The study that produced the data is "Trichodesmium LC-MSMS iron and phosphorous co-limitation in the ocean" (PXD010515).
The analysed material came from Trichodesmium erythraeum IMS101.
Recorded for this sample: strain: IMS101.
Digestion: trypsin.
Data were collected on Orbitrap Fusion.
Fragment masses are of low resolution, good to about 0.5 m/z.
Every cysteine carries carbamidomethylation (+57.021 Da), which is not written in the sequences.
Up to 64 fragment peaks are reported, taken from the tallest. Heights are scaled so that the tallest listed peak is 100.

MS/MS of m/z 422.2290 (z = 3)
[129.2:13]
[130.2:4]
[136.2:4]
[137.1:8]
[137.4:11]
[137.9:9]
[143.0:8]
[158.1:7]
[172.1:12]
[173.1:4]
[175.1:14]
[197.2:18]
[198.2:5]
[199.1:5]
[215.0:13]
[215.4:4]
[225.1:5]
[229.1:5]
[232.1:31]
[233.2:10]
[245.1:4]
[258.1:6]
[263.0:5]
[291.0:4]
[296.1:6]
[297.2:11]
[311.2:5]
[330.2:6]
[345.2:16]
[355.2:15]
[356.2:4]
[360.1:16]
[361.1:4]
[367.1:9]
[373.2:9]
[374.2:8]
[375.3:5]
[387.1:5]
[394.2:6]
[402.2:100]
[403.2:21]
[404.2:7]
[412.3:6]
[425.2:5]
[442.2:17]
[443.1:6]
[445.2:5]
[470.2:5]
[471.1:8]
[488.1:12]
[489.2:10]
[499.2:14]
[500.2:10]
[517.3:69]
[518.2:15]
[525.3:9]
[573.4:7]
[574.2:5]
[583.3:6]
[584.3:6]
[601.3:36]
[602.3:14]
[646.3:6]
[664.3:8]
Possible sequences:
1. KMLDLFDGIGR: 99%
PTMs: none
Formula: C56H93N15O16S
Mass error: +0.5 ppm
Explained intensity: 51%
Bonds covered: 7 of 10
Measured neutral mass: 1263.665 Da
Specificity: one end was not made by the enzyme
Interpreted peaks: 175.1 = y(1) +R, 232.1 = y(2) +G, 345.2 = y(3) +I, 402.2 = y(4) +G, 664.3 = y(6) +FD, 373.2 = b(3) +KML, 488.1 = b(4) +D, 601.3 = b(5) +L, 158.1 = y(1)-NH3, 499.2 = y(5)-H2O, 355.2 = b(3)-H2O, 470.2 = b(4)-H2O, 583.3 = b(5)-H2O, 517.3 = y(5) or b(9)^2+, 403.2 = y(4) isotope, 602.3 = b(5) isotope